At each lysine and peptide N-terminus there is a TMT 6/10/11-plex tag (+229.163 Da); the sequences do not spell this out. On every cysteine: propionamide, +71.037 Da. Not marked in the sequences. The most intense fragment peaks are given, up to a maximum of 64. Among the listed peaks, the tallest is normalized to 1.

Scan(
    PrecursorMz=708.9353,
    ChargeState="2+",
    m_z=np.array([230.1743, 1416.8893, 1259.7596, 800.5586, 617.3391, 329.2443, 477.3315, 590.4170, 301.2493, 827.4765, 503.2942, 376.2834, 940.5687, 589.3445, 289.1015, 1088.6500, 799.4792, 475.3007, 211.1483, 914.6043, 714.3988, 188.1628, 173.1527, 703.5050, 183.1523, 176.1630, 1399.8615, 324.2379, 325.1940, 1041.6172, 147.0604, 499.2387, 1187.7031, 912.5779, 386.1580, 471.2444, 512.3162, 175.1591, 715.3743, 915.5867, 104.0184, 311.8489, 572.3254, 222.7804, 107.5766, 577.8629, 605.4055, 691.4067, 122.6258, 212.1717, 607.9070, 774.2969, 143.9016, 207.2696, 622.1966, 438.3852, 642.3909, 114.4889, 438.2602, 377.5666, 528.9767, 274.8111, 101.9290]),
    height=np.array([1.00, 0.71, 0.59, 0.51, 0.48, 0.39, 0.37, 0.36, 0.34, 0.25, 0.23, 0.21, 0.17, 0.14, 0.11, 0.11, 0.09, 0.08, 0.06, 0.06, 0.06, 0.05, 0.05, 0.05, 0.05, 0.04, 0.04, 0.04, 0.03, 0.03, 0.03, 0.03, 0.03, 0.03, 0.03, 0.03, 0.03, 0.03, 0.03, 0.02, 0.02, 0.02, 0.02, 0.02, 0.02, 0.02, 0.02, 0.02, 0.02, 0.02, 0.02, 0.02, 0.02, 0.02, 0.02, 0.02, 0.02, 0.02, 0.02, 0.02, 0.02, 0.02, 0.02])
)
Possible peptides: {"VCNPIITK": "firm, 99%"}
Theoretical neutral mass: 1415.8576 Da; Share of listed intensity explained: 80%; Protein match: Heat shock cognate 71 kDa protein (Hspa8, P63017); Position in protein: 602-609; Order taken from the database: none
Matched peaks: 183.1523 [int(PI-CO)]; 211.1483 [int(PI)]; 230.1743 [cleaved tag]; 289.1015 [int(CN)]; 301.2493 [a1]; 325.1940 [int(NPI)]; 329.2443 [b1]; 376.2834 [y1]; 386.1580 [int(CNP)]; 475.3007 [a2]; 477.3315 [y2]; 499.2387 [int(CNPI)]; 503.2942 [b2]; 589.3445 [a3]; 590.4170 [y3]; 617.3391 [b3]; 703.5050 [y4]; 714.3988 [b4]; 799.4792 [a5]; 800.5586 [y5]; 827.4765 [b5]; 914.6043 [y6]; 940.5687 [b6]; 1041.6172 [b7]; 1088.6500 [y7]; 1416.8893 [parent]

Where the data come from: In terms of species, the sample is from Mus musculus. Sample conditions: material: brain myelin; mixed conditions: wild type and FA2H knockout at 6, 13 and 17 months. Digestion enzyme: trypsin. Tandem mass spectra were obtained on LTQ Orbitrap Velos. The software merged each recognised isotope cluster into one peak at charge 1.